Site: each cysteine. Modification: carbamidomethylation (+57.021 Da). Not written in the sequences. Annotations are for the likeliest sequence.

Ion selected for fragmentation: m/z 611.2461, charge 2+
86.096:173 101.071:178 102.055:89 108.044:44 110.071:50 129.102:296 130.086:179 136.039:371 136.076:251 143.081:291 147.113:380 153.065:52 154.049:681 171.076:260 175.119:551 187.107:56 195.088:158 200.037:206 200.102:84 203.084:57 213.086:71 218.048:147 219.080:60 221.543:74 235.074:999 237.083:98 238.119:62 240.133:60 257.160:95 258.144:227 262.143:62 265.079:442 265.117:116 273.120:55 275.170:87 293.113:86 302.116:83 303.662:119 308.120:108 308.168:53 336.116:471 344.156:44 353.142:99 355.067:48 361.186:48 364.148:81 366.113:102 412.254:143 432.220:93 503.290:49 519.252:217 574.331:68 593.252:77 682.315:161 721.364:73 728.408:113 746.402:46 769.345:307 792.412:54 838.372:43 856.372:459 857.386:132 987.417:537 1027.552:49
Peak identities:
ion	m/z
y1	175.12
y3	361.19
y4	432.22
y5	519.25
y6	682.32
y7	769.35
y8	856.37
y9	987.42
b2	235.07
b3	366.11
y2-NH3	273.12
y3-NH3	344.16
y8-H2O	838.37
b2-CH4SO	171.08
b3-CH4SO	302.12
imm(Y)	136.08
Leading candidate: SM[Oxidation]MSSYSAADR (99%)
Mods: oxidation on M2
Molecular formula: C47H76N14O20S2
Calculated mass: 1220.4802 Da
Matched intensity: 38%
Cleavages seen: 8 of 10
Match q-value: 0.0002
Species: Homo sapiens
Precursor neutral mass: 1220.478 Da
Order not shown by the fragments: S1-M2, A9-D10

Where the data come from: Species in the dataset: Caenorhabditis elegans and Homo sapiens. The peptides result from digestion with trypsin. Which instrument and fragmentation? Q Exactive HF and HCD.